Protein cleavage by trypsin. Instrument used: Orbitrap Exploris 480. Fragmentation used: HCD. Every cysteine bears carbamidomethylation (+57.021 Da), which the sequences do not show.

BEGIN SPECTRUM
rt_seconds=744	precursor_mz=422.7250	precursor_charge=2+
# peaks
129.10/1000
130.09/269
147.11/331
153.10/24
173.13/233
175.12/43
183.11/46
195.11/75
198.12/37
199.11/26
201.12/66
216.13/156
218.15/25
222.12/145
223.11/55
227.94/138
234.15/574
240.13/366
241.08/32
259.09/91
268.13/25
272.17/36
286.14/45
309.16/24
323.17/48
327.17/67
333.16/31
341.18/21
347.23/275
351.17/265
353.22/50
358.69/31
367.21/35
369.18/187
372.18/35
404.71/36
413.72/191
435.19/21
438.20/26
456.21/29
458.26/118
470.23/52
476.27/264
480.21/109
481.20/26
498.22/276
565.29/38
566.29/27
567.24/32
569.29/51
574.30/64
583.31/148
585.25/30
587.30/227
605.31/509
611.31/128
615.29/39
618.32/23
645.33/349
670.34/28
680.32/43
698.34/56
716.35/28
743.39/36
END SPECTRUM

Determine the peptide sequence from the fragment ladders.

Neutral precursor mass: 843.435 Da, from m/z 422.7250 at charge 2+.

Reading the y ions from the C-terminus, with water plus a proton (19.018) as the start:
y1 147.11: +128.09 = K
y2 234.15: +87.04 = S
y3 347.23: +113.08 = L/I
y4 476.27: +129.04 = E
y5 605.31: +129.04 = E
How far from the last y ion to MH+? 239.13 = a gap of unknown composition

b fragments, read from the N-terminus, starting with one proton (1.007):
b? 240.13: +239.12 = a gap of unknown composition
b? 369.18: +129.05 = E
b? 498.22: +129.04 = E
b? 611.31: +113.09 = L/I
b? 698.34: +87.03 = S
Spacing between the final b ion and MH+ minus water: 128.09 = K

That gives [239.12 Da]EELSK; these steps do not settle the rest. L stands for leucine or isoleucine, which have the same mass.

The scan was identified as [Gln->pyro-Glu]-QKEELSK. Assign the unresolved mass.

[Gln->pyro-Glu]-QK weighs 239.127, for the gap of 239.12.
Its calculated mass is 843.434 Da, and the precursor gives 843.435.

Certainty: near certain, 99%
Peak labels:
y1-H2O+ 129.10
y1-NH3+ 130.09
y1+ 147.11
LS-CO internal 173.13
LS-H2O internal 183.11
LS internal 201.12
y2-H2O+ 216.13
b2-H2O+ 222.12
b2-NH3+ 223.11
y2+ 234.15
b2+ 240.13
EE-H2O internal 241.08
EE internal 259.09
a3+ 341.18
y3+ 347.23
b3-H2O+ 351.17
y6++ 367.21
b3+ 369.18
EEL internal 372.18
parent-H2O++ 413.72
y4-H2O+ 458.26
a4+ 470.23
y4+ 476.27
b4-H2O+ 480.21
b4+ 498.22
a5+ 583.31
y5-H2O+ 587.30
y5+ 605.31
b5+ 611.31
a6+ 670.34
b6-H2O+ 680.32
b6+ 698.34